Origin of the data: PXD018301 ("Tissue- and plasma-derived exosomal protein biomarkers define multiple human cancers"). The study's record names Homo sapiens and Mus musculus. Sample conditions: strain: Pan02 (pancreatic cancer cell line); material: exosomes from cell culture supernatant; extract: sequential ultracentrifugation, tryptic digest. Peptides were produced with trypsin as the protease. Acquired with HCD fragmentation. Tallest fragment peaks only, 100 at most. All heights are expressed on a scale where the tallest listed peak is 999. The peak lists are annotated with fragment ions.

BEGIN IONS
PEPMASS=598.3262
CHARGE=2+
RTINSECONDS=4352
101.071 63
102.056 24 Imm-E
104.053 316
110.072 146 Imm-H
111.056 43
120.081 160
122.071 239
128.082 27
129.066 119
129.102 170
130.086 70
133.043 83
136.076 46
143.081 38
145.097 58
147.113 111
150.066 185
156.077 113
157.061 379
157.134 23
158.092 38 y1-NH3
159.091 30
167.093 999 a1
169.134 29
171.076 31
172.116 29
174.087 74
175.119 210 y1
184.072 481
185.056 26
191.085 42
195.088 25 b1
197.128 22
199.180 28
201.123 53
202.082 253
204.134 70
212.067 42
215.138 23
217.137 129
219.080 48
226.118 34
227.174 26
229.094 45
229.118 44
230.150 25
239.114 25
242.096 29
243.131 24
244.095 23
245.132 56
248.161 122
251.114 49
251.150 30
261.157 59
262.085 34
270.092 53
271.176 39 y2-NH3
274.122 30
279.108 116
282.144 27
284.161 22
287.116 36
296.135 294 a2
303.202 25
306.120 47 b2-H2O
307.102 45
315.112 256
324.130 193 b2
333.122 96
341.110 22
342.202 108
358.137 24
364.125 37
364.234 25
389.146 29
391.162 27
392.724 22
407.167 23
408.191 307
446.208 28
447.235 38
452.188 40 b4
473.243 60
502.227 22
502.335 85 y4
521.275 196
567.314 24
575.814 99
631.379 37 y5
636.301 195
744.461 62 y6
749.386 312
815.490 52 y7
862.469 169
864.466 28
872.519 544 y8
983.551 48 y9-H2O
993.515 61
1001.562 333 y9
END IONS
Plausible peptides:
1. [Carbamidomethyl]-HEGALETLLR	0.45
2. H[Carbamidomethyl]EGALETLLR	0.45